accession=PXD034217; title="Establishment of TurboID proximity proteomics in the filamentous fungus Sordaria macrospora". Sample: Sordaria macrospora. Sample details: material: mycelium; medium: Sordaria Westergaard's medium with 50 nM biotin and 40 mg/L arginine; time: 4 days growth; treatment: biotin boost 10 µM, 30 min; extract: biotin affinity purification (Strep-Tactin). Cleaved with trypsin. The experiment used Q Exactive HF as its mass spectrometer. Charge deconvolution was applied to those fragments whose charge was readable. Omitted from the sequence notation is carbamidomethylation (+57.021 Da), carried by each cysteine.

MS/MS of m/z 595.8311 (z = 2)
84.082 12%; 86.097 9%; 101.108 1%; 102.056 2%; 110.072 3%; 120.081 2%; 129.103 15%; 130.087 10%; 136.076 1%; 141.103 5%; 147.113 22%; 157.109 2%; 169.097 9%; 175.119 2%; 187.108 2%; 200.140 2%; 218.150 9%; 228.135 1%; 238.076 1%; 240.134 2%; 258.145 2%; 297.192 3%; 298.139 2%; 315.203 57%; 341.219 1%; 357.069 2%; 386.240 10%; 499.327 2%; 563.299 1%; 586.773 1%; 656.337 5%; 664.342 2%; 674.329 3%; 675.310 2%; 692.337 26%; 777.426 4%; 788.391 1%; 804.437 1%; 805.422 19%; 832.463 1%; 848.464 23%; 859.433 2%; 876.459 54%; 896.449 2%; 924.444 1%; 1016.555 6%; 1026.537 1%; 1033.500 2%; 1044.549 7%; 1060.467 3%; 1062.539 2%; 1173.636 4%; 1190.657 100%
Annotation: 147.113 = y1, 218.150 = y2, 315.203 = y3, 386.240 = y4, 499.327 = y5, 563.299 = b5, 692.337 = b6, 805.422 = b7, 876.459 = b8, 1044.549 = b10, 129.103 = y1-H2O, 130.087 = y1-NH3, 200.140 = y2-H2O, 297.192 = y3-H2O, 674.329 = b6-H2O, 675.310 = b6-NH3, 788.391 = b7-NH3, 859.433 = b8-NH3, 1026.537 = b10-H2O, 664.342 = a6, 777.426 = a7, 848.464 = a8, 1016.555 = a10, 1190.657 = p, 141.103 = int AP-CO, 169.097 = int AP, 240.134 = int APA, 84.082 = imm. K-NH3, 86.097 = imm. L/I, 101.108 = imm. K, 102.056 = imm. E, 136.076 = imm. Y
Peptide: RYAATEIAPAK
Certainty: 0.99
PTMs: none
Formula: C53H87N15O16
Calculated monoisotopic mass: 1189.6455 Da
Share of listed intensity explained: 91%
Organism: Sordaria macrospora
Stretches of unproven order: R1-T5